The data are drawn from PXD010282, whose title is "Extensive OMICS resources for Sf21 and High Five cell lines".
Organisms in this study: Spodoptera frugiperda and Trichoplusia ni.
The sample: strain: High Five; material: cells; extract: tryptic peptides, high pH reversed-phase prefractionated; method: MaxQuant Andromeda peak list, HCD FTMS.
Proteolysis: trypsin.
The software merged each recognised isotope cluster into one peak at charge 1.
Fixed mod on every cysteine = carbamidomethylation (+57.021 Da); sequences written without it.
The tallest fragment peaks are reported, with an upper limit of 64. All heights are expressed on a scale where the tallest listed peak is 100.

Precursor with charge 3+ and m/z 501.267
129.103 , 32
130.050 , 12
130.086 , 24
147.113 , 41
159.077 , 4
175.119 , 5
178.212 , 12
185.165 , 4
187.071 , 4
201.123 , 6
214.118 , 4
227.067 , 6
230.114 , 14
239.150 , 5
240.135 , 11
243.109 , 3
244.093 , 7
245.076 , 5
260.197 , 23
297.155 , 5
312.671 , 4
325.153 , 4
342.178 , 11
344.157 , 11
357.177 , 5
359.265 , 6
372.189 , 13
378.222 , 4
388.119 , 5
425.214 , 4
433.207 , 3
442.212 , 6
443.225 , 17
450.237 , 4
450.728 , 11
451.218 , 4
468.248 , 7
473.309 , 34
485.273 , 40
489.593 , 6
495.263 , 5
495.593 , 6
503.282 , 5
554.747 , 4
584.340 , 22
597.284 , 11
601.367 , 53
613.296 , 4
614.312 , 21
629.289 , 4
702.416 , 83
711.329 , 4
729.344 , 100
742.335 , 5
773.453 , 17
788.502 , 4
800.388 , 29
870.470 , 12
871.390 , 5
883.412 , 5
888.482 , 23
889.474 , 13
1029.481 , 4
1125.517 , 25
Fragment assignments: 147.113 y1, 260.197 y2, 359.265 y3, 473.309 y4, 601.367 y5, 702.416 y6, 773.453 y7, 888.482 y8, 372.189 b3, 485.273 b4, 614.312 b5, 729.344 b6, 451.218 b8^2, 1029.481 b9, 129.103 y1-H2O, 130.086 y1-NH3, 584.340 y5-NH3, 378.222 y7-H2O^2, 870.470 y8-H2O, 239.150 b2-H2O, 240.135 b2-NH3, 468.248 b4-NH3, 597.284 b5-NH3, 711.329 b6-H2O, 883.412 b8-H2O, 442.212 b8-H2O^2, 1125.517 b10-H2O, 495.263 precursor-H2O^3, 495.593 precursor-NH3^3, 159.077 internal DA-CO, 187.071 internal DA, 214.118 internal NV, 227.067 internal ED-H2O, 230.114 internal TQ, 243.109 internal QN, 244.093 internal QD, 245.076 internal ED, 342.178 internal QNV, 344.157 internal TQN, 357.177 internal QDL, 443.225 internal TQNV
Best candidate: KQDLEDATQNVIK
Estimated confidence: almost certain, 99%
Next best: none in contention
Calculated mass: 1500.7784 Da
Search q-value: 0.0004
Protein's organism: Trichoplusia ni
Termini: one end was not made by the enzyme
Residues the ladder does not order: K1-D3